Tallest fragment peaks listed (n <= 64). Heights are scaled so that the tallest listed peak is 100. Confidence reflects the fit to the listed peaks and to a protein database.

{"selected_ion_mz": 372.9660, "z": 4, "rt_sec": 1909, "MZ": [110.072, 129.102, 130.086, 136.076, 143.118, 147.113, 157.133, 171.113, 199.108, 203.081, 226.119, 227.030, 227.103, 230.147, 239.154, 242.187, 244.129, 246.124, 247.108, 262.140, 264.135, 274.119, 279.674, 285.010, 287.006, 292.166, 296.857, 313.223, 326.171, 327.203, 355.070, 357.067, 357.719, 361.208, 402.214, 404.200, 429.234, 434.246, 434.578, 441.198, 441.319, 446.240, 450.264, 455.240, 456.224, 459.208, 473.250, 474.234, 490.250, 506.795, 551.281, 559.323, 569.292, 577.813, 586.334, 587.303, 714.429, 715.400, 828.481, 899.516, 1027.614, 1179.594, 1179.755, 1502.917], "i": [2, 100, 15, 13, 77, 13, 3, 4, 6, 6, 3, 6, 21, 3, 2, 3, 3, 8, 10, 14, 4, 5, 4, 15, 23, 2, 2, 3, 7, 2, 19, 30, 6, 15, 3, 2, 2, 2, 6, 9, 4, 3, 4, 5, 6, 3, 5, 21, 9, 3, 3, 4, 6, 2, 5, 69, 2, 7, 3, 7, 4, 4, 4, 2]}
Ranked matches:
#1 GIQYKALKPEVDK (prob. 99%)
Mods: none; Explained intensity: 59%; Bonds covered: 10 of 12; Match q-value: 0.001; Protein: Catenin alpha-1 (CTNNA1, P35221); Organism: Homo sapiens; Order not fixed by the main ion series: G1-I2, Q3-Y4
Ion assignments:
  129.102 y1-H2O+
  130.086 y1-NH3+
  136.076 immonium Y
  143.118 a2+
  147.113 y1+
  171.113 b2+
  244.129 y2-H2O+
  262.140 y2+
  313.223 int(KAL)
  326.171 int(PEV)
  361.208 y3+
  441.198 int(PEVD)
  441.319 int(KALK)
  450.264 y8++
  490.250 y4+
  569.292 y5-H2O+
  587.303 y5+
  715.400 y6+
  828.481 y7+
  899.516 y8+
  1027.614 y9+

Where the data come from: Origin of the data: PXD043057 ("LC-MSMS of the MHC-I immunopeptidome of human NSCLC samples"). Sample species: Homo sapiens. Was there a digestion step? No, the peptides were measured without protease treatment. Data acquired on orbitrap.